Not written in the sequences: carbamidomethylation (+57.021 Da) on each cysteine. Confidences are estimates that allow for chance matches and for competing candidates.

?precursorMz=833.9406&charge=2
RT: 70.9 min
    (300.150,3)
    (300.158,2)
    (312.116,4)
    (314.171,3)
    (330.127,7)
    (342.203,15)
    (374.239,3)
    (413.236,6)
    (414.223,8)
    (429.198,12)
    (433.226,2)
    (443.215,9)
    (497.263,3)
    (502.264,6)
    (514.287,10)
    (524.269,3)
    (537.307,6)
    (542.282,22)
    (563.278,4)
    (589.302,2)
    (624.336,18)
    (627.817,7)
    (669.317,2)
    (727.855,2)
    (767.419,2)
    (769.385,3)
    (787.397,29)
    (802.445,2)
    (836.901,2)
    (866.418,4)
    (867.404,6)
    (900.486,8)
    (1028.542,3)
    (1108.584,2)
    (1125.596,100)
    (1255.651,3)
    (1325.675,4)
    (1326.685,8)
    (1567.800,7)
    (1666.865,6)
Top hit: VLEAEPQIYSYNLK
Estimated confidence: confident
Next best: none in contention
Modified residues: none; Molecular formula: C77H119N17O24; Calculated monoisotopic mass: 1665.8614 Da; Bonds covered: 11 of 13; Species: Schizosaccharomyces pombe; Precursor neutral mass: 1665.867 Da; Residues whose order the peaks leave open: N12-K14
Peak assignments: 1125.596 (y9) | 787.397 (y6) | 542.282 (b5) | 624.336 (y5) | 342.203 (b3) | 514.287 (a5) | 443.215 (internal-LEAE) | 900.486 (y7) | 1567.800 (y13) | 627.817 (y10(2+)) | 502.264 (internal-PQIY) | 413.236 (b4) | 537.307 (y4) | 1666.865 (prec) | 1325.675 (y11) | 524.269 (b5-H2O) | 769.385 (y6-H2O) | 374.239 (y3) | 1028.542 (y8) | 314.171 (internal-LEA) | 727.855 (y12(2+)) | 589.302 (internal-PQIYS)

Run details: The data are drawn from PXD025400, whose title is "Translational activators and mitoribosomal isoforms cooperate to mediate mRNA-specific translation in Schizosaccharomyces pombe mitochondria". The sample comes from Schizosaccharomyces pombe 927. Sample details: material: mitochondria; extract: anti-cMyc immunoprecipitate. Protein digestion was performed with trypsin. The peptides were measured on timsTOF Pro.